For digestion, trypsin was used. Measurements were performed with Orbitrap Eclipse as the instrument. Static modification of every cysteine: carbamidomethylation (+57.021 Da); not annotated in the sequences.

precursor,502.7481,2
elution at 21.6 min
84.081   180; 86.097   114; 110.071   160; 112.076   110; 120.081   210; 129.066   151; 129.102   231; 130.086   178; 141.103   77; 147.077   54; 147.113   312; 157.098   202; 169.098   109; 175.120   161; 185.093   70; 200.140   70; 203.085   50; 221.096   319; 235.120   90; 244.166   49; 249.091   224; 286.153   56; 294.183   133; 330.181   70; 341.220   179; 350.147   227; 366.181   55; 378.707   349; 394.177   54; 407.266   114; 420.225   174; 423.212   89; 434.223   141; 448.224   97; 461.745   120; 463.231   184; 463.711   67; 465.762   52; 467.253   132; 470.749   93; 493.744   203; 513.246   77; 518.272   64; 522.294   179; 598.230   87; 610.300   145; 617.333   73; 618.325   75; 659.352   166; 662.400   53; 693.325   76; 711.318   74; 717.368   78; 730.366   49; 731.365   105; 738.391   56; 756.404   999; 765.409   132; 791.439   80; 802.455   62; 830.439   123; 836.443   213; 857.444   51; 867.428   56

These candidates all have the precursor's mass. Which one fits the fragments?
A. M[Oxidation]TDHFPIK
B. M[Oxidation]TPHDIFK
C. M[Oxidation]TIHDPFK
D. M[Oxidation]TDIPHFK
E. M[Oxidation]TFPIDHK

B.

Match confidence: 99%
Peaks accounted for: immonium K-NH3 84.081, immonium L/I 86.097, immonium H 110.071, immonium F 120.081, y1-H2O+ 129.102, y1-NH3+ 130.086, y1+ 147.113, b2-CH4SO+ 185.093, a2+ 221.096, internal PH 235.120, b2+ 249.091, y2+ 294.183, y5++ 330.181, internal PHD 350.147, internal HDI 366.181, y6++ 378.707, y3+ 407.266, y7-H2O++ 420.225, internal PHDI 463.231, prec-CH4SO++ 470.749, prec-H2O++ 493.744, internal HDIF 513.246, y4+ 522.294, b5+ 598.230, internal PHDIF 610.300, y5+ 659.352, b6+ 711.318, y6-H2O+ 738.391, y6+ 756.404